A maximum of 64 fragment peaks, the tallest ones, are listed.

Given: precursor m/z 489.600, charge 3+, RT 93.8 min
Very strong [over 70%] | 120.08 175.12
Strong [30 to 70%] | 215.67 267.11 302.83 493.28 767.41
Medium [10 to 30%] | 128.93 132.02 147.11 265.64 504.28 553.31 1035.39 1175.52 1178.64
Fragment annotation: y_1 +R = 175.12 | y_4 +TLD = 504.28 | b_2 +HE = 267.11 | b_4 +LI = 493.28
Top candidate: HELIIIDETLDR
How sure: high, 90%
Modifications: none; Formula: C64H107N17O22; Calculated mass: 1465.7777 Da; Backbone bonds with an ion: 4 of 11; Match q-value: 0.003; Source protein: Phage shock protein A (pspA, B4EWK6); Location: 106-117; Precursor neutral mass: 1465.778 Da; Stretches of unproven order: H1-E2, I5-E8, T9-D11

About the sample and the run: The study covers Candida albicans and Proteus mirabilis HI4320. Sample conditions: strain: HI4320; medium: KBM cell culture medium; treatment: none (unconditioned medium); time: 5 h. The peptides come from proteins digested with trypsin. Measured on Q Exactive HF.